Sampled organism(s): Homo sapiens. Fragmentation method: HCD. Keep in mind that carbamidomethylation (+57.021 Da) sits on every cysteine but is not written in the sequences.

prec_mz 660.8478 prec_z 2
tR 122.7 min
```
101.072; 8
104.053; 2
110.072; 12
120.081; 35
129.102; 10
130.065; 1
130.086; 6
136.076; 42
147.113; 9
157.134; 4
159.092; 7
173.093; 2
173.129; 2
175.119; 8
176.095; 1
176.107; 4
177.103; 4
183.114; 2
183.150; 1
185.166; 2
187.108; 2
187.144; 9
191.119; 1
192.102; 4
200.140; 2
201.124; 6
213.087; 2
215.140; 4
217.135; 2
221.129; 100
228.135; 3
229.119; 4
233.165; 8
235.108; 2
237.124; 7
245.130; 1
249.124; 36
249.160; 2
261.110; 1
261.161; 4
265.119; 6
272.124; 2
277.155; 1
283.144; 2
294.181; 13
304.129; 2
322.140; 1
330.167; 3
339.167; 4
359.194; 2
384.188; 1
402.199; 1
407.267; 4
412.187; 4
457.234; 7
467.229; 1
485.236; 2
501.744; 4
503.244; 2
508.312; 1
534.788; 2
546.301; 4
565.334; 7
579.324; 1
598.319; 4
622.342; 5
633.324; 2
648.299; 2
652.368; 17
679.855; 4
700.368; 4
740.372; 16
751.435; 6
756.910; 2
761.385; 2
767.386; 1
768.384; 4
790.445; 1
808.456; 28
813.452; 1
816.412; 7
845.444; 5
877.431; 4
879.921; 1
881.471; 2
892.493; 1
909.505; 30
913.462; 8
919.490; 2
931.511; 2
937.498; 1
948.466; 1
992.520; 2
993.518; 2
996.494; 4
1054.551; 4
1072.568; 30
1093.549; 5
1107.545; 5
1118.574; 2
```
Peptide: TFYTGVSGTIFK (confidence 0.99)
PTMs: none
Elemental formula: C63H93N13O18
Monoisotopic mass: 1319.6762 Da
Precursor error: +3.7 ppm
Cleavages seen: 10 of 11
Source protein: Protein-glutamine gamma-glutamyltransferase K (TGM1, P22735)
Labelled peaks:
y1: 147.113
y2: 294.181
y3: 407.267
y4: 508.312
y5: 565.334
y6: 652.368
y7: 751.435
y8: 808.456
y9: 909.505
y10: 1072.568
b2: 249.124
b3: 412.187
y1-18: 129.102
y1-17: 130.086
y2-17: 277.155
y8-18: 790.445
y10-18: 1054.551
a2: 221.129
a3: 384.188
int VS: 187.108
int TI-28: 187.144
int TI: 215.140
int IF-28: 233.165
int YT-28: 237.124
int IF: 261.161
int YT: 265.119
int YTG-18: 304.129
int YTG: 322.140
int SGTI: 359.194
F immonium: 120.081
Y immonium: 136.076